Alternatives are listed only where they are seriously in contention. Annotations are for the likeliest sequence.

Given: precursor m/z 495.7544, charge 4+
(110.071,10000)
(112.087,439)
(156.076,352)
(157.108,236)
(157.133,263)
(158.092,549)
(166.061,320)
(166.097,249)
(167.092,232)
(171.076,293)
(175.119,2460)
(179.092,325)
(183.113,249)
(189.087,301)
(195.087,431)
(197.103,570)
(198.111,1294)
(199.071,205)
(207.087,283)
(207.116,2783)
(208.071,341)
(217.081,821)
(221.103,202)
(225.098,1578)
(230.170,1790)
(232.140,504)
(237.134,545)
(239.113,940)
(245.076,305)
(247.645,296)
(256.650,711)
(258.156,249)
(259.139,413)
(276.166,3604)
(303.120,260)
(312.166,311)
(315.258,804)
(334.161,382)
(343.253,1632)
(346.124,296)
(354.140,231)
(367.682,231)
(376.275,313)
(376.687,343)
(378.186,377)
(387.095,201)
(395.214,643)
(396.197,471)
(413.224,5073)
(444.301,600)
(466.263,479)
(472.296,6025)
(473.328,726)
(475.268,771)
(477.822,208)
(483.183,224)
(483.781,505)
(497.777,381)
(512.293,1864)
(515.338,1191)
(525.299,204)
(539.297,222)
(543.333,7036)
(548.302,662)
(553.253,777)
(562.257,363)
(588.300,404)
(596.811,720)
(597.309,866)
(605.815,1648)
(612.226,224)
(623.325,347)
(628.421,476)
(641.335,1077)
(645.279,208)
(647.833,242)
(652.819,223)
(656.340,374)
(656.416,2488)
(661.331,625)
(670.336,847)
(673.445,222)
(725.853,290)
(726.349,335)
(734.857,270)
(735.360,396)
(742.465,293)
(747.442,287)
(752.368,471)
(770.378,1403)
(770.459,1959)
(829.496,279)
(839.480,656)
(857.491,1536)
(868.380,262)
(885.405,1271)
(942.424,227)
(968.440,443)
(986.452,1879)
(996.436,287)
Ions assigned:
  175.119 y1
  276.166 y2
  413.224 y3
  207.116 y3 2+
  512.293 y4
  256.650 y4 2+
  641.335 y5
  770.378 y6
  885.405 y7
  986.452 y8
  562.257 y9 2+
  343.253 b1
  472.296 b2
  543.333 b3
  656.416 b4
  770.459 b5
  857.491 b6
  497.777 b7 2+
  548.302 b8 2+
  605.815 b9 2+
  670.336 b10 2+
  734.857 b11 2+
  157.108 y1-H2O
  158.092 y1-NH3
  258.156 y2-H2O
  259.139 y2-NH3
  395.214 y3-H2O
  396.197 y3-NH3
  198.111 y3-H2O 2+
  247.645 y4-H2O 2+
  623.325 y5-H2O
  312.166 y5-H2O 2+
  752.368 y6-H2O
  376.687 y6-H2O 2+
  868.380 y7-NH3
  968.440 y8-H2O
  553.253 y9-H2O 2+
  839.480 b6-H2O
  539.297 b8-H2O 2+
  596.811 b9-H2O 2+
  661.331 b10-H2O 2+
  725.853 b11-H2O 2+
  726.349 b11-NH3 2+
  315.258 a1
  444.301 a2
  515.338 a3
  628.421 a4
  742.465 a5
  829.496 a6
  189.087 int TD-CO
  197.103 int SH-CO
  199.071 int TD-H2O
  207.087 int SH-H2O
  217.081 int TD
  221.103 int HT-H2O
  225.098 int SH
  237.134 int VH
  239.113 int HT
  245.076 int DE
  346.124 int TDE
  354.140 int HTD
  483.183 int HTDE
  110.071 imm(H)
  112.087 imm(R-NH3)
  230.170 intact tag
  597.309 b9-H2O 2+ isotope
  735.360 b11 2+ isotope
Best candidate: [TMT6plex]-IEALNSHTDEEVHTR
P(correct): 0.99
Modifications: a TMT 6/10/11-plex tag on the N-terminus
Elemental formula: C80[13C]4H135N24[15N]O30
Theoretical neutral mass: 1978.9911 Da
Intensity explained: 88%
Bonds covered: 14 of 14
Protein match: Importin subunit alpha (CHLRE_02g094350v5, A0A2K3E1G3)
Residues: 694-708

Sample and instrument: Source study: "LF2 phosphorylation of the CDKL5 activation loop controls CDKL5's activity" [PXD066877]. Species of origin: Chlamydomonas reinhardtii. Recorded for this sample: method: TMT 6-plex, Q Exactive Plus. Peptides were generated by digestion with trypsin. Acquired with HCD fragmentation.